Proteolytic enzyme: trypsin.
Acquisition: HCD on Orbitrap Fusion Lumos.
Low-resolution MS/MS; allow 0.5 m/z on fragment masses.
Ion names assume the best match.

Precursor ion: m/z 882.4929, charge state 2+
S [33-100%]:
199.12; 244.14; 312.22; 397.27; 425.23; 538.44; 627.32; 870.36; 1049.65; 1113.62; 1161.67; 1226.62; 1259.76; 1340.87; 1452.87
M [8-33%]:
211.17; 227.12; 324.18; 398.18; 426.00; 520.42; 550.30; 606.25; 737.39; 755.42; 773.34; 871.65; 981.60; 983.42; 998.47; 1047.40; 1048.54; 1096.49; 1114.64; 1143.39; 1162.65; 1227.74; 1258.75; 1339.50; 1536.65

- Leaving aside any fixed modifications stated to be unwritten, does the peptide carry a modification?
  No modification to report.

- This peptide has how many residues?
  16 residues in total.

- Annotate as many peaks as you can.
  b2 199.12
y2-NH3 227.12
y2 244.14
b3 312.22
a4 397.27
b4 425.23
b5-H2O 520.42
b5 538.44
y7-H2O 755.42
y7 773.34
y8 870.36
y9-NH3 981.60
y9 998.47
y10-NH3 1096.49
y10 1113.62
y10 isotope 1114.64
y11 1226.62
y11 isotope 1227.74
y12 1339.50
y13 1452.87

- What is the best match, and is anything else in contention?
  1) TPILLLDQPTAELDPK [confident, 99%]